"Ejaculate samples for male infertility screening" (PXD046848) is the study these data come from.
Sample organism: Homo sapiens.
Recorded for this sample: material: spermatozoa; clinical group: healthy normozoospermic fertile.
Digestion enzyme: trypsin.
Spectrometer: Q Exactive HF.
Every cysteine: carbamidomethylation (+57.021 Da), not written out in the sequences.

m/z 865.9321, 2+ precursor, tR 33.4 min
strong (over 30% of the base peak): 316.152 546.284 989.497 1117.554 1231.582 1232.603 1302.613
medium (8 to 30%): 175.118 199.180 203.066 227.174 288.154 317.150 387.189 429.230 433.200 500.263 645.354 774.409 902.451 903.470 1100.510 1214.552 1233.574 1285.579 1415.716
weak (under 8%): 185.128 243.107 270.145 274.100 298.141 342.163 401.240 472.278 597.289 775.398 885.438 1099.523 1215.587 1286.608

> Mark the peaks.
b3 = 316.152; y11 = 1302.613; y10 = 1231.582; y8 = 989.497; y4 = 546.284; y9 = 1117.554; y7 = 902.451; y3 = 433.200; y1 = 175.118; y5 = 645.354; b2 = 203.066; b4 = 429.230; y6 = 774.409; y9-NH3 = 1100.510; y10-NH3 = 1214.552; y11-NH3 = 1285.579; y12 = 1415.716; b5 = 500.263; a3 = 288.154; int LL = 227.174; int LL-CO = 199.180; a4 = 401.240; int NQ = 243.107; y7-NH3 = 885.438; y9-H2O = 1099.523; a5 = 472.278; int LA = 185.128; b6-NH3 = 597.289; b3-H2O = 298.141

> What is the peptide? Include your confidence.
1. SDLLANQSQEVLEER (near certain, 99%)

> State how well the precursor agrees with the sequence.
We calculate m/z 865.9314, so the error is +0.8 ppm.

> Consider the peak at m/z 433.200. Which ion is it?
You are looking at y3 at m/z 433.200, which corresponds to the last 3 residues (EER), charge 1+.

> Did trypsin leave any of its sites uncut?
None were missed.

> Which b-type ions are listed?
b2, b3, b4 and b5.